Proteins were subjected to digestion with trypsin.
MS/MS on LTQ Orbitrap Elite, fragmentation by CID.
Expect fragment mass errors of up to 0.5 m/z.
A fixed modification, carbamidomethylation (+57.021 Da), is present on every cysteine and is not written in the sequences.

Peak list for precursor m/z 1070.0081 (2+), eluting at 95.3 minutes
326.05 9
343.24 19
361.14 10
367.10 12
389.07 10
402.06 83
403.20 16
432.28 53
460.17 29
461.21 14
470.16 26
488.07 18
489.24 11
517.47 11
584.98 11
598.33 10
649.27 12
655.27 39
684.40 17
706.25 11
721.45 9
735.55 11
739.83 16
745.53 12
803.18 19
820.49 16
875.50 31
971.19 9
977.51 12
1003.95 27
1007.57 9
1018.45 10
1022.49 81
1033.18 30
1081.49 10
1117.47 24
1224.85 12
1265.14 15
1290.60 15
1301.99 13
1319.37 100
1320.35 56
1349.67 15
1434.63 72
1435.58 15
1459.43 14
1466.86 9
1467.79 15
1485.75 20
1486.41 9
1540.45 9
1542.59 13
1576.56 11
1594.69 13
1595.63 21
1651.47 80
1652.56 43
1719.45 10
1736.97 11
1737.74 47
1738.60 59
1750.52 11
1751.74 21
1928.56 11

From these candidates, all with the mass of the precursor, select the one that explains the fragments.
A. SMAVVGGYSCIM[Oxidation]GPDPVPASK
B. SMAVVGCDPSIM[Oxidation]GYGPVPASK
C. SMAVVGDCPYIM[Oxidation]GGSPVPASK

SMAVVGCDPSIM[Oxidation]GYGPVPASK (B). For the b and y ions, the match counts are 9 for A, 16 for B and 11 for C.

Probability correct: 99%
Fragment matches: 361.14 -> a4 | 389.07 -> b4 | 402.06 -> y4 | 403.20 -> y4 13C | 460.17 -> a5 | 470.16 -> b5-H2O | 488.07 -> b5 | 598.33 -> y6 | 655.27 -> y7 | 820.49 -> b8 | 875.50 -> y9 | 1022.49 -> y10 | 1117.47 -> b11 | 1319.37 -> y13 | 1320.35 -> y13 13C | 1434.63 -> y14 | 1435.58 -> y14 13C | 1576.56 -> y15-H2O | 1594.69 -> y15 | 1651.47 -> y16 | 1652.56 -> y16 13C | 1737.74 -> b17 | 1738.60 -> b17 13C | 1750.52 -> y17